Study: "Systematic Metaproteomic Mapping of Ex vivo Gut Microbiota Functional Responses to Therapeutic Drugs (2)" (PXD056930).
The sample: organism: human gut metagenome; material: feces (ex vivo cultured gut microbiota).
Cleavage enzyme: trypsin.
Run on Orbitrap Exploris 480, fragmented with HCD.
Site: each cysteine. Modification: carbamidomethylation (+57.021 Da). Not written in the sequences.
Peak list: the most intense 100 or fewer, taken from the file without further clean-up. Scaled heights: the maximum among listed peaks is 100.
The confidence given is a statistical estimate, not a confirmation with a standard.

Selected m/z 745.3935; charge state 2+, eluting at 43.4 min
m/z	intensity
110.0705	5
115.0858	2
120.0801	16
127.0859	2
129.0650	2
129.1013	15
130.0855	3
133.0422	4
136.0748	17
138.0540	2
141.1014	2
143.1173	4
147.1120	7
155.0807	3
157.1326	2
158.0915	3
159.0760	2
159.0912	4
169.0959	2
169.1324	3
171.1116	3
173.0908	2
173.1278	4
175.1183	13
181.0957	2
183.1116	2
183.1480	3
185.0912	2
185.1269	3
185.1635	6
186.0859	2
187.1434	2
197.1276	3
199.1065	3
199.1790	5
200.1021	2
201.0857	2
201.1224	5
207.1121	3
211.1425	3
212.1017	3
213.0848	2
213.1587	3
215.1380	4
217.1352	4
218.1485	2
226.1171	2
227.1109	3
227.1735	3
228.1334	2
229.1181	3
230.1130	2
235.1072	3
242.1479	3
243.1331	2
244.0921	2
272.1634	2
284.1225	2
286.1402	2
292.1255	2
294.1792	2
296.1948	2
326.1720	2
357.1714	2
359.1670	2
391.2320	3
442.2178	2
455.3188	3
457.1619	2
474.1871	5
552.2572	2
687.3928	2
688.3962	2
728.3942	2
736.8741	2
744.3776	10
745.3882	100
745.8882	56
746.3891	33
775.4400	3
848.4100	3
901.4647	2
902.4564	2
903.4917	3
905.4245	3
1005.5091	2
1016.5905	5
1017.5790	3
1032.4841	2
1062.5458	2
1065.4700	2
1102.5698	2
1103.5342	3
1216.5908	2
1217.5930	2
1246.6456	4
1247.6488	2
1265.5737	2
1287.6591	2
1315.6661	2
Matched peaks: 175.1183 -> y1, 775.4400 -> y7, 903.4917 -> y8, 1016.5905 -> y9, 1246.6456 -> y11, 359.1670 -> b3, 474.1871 -> b4, 1032.4841 -> b9, 1103.5342 -> b10, 552.2572 -> b10++, 1216.5908 -> b11, 1315.6661 -> b12, 158.0915 -> y1-NH3, 227.1109 -> b2-NH3, 457.1619 -> b4-NH3, 442.2178 -> b8-H2O++, 736.8741 -> prec-NH3++, 745.3882 -> prec++, 745.8882 -> prec++ M+1, 746.3891 -> prec++ M+2, 1217.5930 -> b11 M+1, 1247.6488 -> y11 M+1
Peptide call: SRDDLQSVMALVR
Match confidence: 0.99
Molecular formula: C61H108N20O21S | Explained intensity: 50% | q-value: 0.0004 | Stretches of unproven order: S1-R2, S7-M9